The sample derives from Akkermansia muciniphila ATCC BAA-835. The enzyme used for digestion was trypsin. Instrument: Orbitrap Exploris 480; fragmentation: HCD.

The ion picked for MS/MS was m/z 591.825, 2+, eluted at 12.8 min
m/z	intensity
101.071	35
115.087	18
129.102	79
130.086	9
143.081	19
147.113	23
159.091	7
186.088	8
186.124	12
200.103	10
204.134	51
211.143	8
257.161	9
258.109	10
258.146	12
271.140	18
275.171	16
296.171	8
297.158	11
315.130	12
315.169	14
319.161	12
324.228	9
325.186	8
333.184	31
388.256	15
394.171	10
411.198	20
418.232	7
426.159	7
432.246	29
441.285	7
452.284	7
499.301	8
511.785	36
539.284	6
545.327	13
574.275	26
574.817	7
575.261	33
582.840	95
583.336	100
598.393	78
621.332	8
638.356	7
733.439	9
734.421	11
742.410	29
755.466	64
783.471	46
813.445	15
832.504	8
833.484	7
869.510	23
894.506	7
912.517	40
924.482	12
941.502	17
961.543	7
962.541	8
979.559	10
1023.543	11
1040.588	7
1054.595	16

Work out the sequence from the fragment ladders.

In neutral form, the 2+ precursor at m/z 591.825 has a mass of 1181.635 Da.

The y ions, taken from the C-terminus, build up from water plus a proton (19.018):
y1 147.113: +128.095 = K
y2 275.171: +128.058 = Q
y3 388.256: +113.085 = L/I
y5 598.393: +210.137 = maybe L/I + P; order not shown
y7 783.471: +185.078 = maybe A + N, or G + Q; order not shown
y8 912.517: +129.046 = E
Mass difference, last y ion to MH+: 270.13 = maybe N + R; order not shown

The b-ion series, read from the N-terminus, with a start of 1.007 (one proton):
b2 143.081: +142.074 = a gap consistent with A + A
b3 271.140: +128.059 = Q

What the steps support is [142.074 Da]QE[185.078 Da][210.137 Da]LQK; they leave the rest open. I and L are not distinguished.

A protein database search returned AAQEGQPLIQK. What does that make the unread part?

AA accounts for the 142.074 gap (calc. 142.074).
GQ accounts for the 185.078 gap (calc. 185.080).
PL accounts for the 210.137 gap (calc. 210.137).
Whole peptide: calculated 1181.640 Da, measured 1181.635.

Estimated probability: 0.90
Peak labels: 147.11 = y1, 275.17 = y2, 388.26 = y3, 598.39 = y5, 783.47 = y7, 912.52 = y8, 143.08 = b2, 271.14 = b3, 129.10 = y1-H2O, 130.09 = y1-NH3, 257.16 = y2-H2O, 258.15 = y2-NH3, 894.51 = y8-H2O, 1023.54 = y9-NH3, 511.79 = y9-H2O(2+), 115.09 = a2, 315.13 = int(QEG), 324.23 = int(PLI), 452.28 = int(QPLI), 101.07 = imm(Q)
Likely co-fragmented peptide: KIQAPQVVDGK (2+), giving 204.13 = y2, 319.16 = y3, 418.23 = y4, 441.29 = b4, 742.41 = y7, 813.45 = y8, 941.50 = y9, 979.56 = b9, 1054.60 = y10